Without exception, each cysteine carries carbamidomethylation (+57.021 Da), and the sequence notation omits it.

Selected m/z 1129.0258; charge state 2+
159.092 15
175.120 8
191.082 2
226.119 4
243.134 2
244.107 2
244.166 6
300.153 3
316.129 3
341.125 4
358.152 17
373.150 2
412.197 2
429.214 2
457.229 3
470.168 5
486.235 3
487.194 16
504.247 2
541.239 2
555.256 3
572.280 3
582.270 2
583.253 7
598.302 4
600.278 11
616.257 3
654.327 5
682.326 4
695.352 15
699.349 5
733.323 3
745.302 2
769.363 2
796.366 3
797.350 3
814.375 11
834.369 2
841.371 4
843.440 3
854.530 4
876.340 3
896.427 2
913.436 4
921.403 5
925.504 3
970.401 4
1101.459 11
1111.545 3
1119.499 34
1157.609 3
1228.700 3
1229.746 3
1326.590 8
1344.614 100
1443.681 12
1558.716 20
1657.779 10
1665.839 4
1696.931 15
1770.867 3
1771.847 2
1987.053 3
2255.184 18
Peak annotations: W immonium (159.092) | internal PQ (226.119) | internal EL (243.134) | internal GW (244.107) | y2 (244.166) | internal WE (316.129) | b3-17 (341.125) | b3 (358.152) | internal GWE (373.150) | internal WEL (429.214) | internal ELVD (457.229) | b4-17 (470.168) | y4-18 (486.235) | b4 (487.194) | y4 (504.247) | a5 (572.280) | b5-18 (582.270) | b5-17 (583.253) | b5 (600.278) | internal PTSTND (616.257) | b6-17 (682.326) | b6 (699.349) | y6 (733.323) | b7-18 (796.366) | b7-17 (797.350) | b7 (814.375) | y7 (834.369) | b8-17 (896.427) | b8 (913.436) | y8 (921.403) | y10 (1119.499) | y12-18 (1326.590) | y12 (1344.614) | y13 (1443.681) | y14 (1558.716) | y15 (1657.779) | y16 (1770.867)
Leading candidate: NGWELVDVPQPTSTNDEMPK
Posterior probability: 0.99
PTMs: none
Monoisotopic mass: 2256.0369 Da
Precursor mass error: +0.1 ppm
Cleavages seen: 12 of 19
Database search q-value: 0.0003
Protein match: Inosamine-phosphate amidinotransferase 1 (strB1, A0ABY3ZDF8)
Precursor neutral mass: 2256.037 Da
Order taken from the database: N1-W3, P9-Q10, P11-T12, N15-D16, E17-M18, P19-K20

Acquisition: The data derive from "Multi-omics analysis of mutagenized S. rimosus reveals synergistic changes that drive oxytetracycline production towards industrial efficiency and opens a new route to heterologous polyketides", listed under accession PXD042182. Sample species: Streptomyces rimosus subsp. rimosus. The sample: material: cells. The digest was prepared with trypsin. Note that the instrument was Q Exactive HF. These are deconvoluted peaks, so an ion of higher charge, the precursor included, can appear at its 1+ m/z.